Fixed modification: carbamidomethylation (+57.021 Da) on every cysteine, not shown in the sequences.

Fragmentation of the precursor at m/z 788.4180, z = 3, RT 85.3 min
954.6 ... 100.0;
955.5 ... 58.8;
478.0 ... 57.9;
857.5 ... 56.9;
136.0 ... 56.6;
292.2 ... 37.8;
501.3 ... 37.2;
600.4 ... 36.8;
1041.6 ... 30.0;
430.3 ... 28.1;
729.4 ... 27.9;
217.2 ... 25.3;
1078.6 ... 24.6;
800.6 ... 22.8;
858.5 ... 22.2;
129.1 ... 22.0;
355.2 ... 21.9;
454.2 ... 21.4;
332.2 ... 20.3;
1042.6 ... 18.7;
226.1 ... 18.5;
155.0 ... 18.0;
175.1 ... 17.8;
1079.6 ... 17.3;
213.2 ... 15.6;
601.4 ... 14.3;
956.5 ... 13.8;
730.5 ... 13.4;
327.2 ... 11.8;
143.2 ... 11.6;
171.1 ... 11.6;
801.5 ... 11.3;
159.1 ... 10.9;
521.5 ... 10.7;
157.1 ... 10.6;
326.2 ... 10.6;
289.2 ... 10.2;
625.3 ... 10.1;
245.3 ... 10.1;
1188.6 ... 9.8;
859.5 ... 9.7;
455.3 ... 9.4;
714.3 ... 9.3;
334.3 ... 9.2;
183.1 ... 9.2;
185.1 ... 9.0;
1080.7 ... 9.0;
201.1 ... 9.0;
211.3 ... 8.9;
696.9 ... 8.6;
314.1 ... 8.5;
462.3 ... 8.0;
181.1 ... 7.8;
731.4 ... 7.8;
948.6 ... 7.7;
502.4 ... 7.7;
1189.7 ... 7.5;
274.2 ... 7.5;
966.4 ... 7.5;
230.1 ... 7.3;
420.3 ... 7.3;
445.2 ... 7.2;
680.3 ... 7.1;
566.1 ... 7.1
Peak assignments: [(175.1, "y1"), (274.2, "y2"), (430.3, "y4"), (501.3, "y5"), (600.4, "y6"), (729.4, "y7"), (800.6, "y8"), (857.5, "y9"), (954.6, "y10"), (478.0, "y10²⁺"), (1041.6, "y11"), (521.5, "y11²⁺"), (1188.6, "y12"), (171.1, "b2"), (334.3, "b3"), (462.3, "b4"), (625.3, "b5"), (1078.6, "b9"), (157.1, "y1-H2O"), (420.3, "y9-H2O²⁺"), (445.2, "b4-NH3"), (948.6, "b8-NH3"), (143.2, "a2"), (136.0, "imm Y"), (502.4, "y5 M+1"), (601.4, "y6 M+1"), (730.5, "y7 M+1"), (801.5, "y8 M+1"), (858.5, "y9 M+1"), (955.5, "y10 M+1"), (1042.6, "y11 M+1"), (1079.6, "b9 M+1"), (1189.7, "y12 M+1")]
ID: GLYQYKPDLPFSPGAEVAGVVR
Posterior probability: 99%
Other candidates: nothing close
Calculated mass: 2362.2321 Da; Precursor error: +0.0 ppm; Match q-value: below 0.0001; Neutral mass: 2362.232 Da; Residues the ladder does not order: G1-L2, K6-L9, G19-V20

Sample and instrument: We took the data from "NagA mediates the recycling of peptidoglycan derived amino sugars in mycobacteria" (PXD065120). The material is from Mycolicibacterium smegmatis. Recorded for this sample: material: whole cells; medium: Middlebrook 7H9; time: mid-exponential phase (OD600 0.8); genotype: nagA deletion mutant. Proteins were digested with trypsin. Instrument | Orbitrap Fusion. Fragments were measured at unit resolution, so match them within 0.5 m/z.